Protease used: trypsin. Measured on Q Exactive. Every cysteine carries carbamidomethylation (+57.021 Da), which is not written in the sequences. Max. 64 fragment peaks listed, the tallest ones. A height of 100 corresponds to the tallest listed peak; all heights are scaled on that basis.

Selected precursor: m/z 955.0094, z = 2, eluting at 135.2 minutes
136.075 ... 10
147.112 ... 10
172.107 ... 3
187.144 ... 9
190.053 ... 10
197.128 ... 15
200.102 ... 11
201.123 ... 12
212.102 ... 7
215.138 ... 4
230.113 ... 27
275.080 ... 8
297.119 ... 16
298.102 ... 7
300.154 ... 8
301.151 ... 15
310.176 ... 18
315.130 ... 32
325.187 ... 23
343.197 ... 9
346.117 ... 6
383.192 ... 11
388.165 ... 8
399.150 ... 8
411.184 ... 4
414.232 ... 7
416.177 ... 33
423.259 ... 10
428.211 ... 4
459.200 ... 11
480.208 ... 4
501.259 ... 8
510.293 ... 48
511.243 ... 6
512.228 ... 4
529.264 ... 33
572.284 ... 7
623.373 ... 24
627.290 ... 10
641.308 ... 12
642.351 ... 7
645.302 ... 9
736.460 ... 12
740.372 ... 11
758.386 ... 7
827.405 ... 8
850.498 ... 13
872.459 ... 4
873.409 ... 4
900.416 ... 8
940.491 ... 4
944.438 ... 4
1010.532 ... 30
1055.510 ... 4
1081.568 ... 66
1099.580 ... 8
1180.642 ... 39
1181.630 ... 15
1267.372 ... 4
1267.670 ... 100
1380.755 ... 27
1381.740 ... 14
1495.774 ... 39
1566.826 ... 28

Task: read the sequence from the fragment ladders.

The precursor m/z of 955.0094 at charge 2+ translates to a neutral mass of 1908.004 Da.

The y-ion series, read from the C-terminus, with a start of 19.018 (water plus a proton):
y1 147.112: +128.094 = K
y2 310.176: +163.064 = Y
y3 423.259: +113.083 = L/I
y4 510.293: +87.034 = S
y5 623.373: +113.080 = L/I
y6 736.460: +113.087 = L/I
y7 850.498: +114.038 = N
y8 1010.532: +160.034 = C(+57.02)
y9 1081.568: +71.036 = A
y10 1180.642: +99.074 = V
y11 1267.670: +87.028 = S
y12 1380.755: +113.085 = L/I
y13 1495.774: +115.019 = D
y14 1566.826: +71.052 = A
Subtracting the last y ion from MH+: 342.19 = maybe R + W; order not shown

b-ion series, N-terminus onward, starting at 1.007 (a proton):
b2 215.138: +214.131 = maybe L/I + T; order not shown
b3 343.197: +128.059 = Q
b4 414.232: +71.035 = A
b5 529.264: +115.032 = D
b6 642.351: +113.087 = L/I

Together the steps give [214.131 Da]QADLSVACNLLSLYK, with each open stretch written as its mass. L stands for leucine or isoleucine, which have the same mass.

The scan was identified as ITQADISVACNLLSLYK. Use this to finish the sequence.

214.131 = IT (calculated 214.132)
Total: 1908.003 Da calculated, 1908.004 Da from the precursor.

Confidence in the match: 99%
Assignments: 136.075 (Y immonium) | 147.112 (y1+) | 172.107 (int(QA-CO)) | 187.144 (a2+) | 197.128 (b2-H2O+) | 200.102 (int(QA)) | 201.123 (int(IS)) | 212.102 (int(TQ-H2O)) | 215.138 (b2+) | 230.113 (int(TQ)) | 275.080 (int(CN)) | 300.154 (int(ADI)) | 301.151 (int(TQA)) | 310.176 (y2+) | 315.130 (int(QAD)) | 325.187 (b3-H2O+) | 343.197 (b3+) | 346.117 (int(ACN)) | 388.165 (int(CNL)) | 414.232 (b4+) | 416.177 (int(TQAD)) | 423.259 (y3+) | 428.211 (int(QADI)) | 459.200 (int(ACNL)) | 510.293 (y4+) | 511.243 (b5-H2O+) | 512.228 (b5-NH3+) | 529.264 (b5+) | 623.373 (y5+) | 642.351 (b6+) | 736.460 (y6+) | 850.498 (y7+) | 1010.532 (y8+) | 1081.568 (y9+) | 1180.642 (y10+) | 1267.670 (y11+) | 1380.755 (y12+) | 1495.774 (y13+) | 1566.826 (y14+)